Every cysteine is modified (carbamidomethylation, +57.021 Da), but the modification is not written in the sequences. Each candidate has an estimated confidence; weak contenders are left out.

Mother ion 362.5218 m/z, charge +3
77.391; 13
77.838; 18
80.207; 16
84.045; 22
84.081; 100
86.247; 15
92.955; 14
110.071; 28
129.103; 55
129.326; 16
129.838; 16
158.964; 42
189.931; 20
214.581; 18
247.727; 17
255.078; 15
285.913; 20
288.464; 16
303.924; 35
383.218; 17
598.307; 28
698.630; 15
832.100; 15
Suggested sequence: KMEVSQHAR - highly likely
Elemental formula: C44H76N16O14S
Monoisotopic mass: 1084.5448 Da
Mass error: -1.1 ppm
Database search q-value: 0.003
Protein: Ribosomal protein L37ae (ASPBRDRAFT_200346, A0A1L9U682)
Location: 28-36
Ions assigned:
77.391; 13 unassigned
77.838; 18 unassigned
80.207; 16 unassigned
84.045; 22 immonium E-H2O
84.081; 100 immonium K-NH3
86.247; 15 unassigned
92.955; 14 unassigned
110.071; 28 immonium H
129.103; 55 unassigned
129.326; 16 unassigned
129.838; 16 unassigned
158.964; 42 unassigned
189.931; 20 unassigned
214.581; 18 unassigned
247.727; 17 unassigned
255.078; 15 unassigned
285.913; 20 unassigned
288.464; 16 unassigned
303.924; 35 unassigned
383.218; 17 y3
598.307; 28 y5
698.630; 15 unassigned
832.100; 15 unassigned

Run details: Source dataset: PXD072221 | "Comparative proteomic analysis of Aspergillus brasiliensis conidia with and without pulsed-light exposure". Species of origin: Aspergillus brasiliensis CBS 101740. The sample: strain: CBS 101740; material: conidia; treatment: pulsed light; dose: 1.24 J/cm2. Protease: trypsin. Instrument = Q Exactive HF.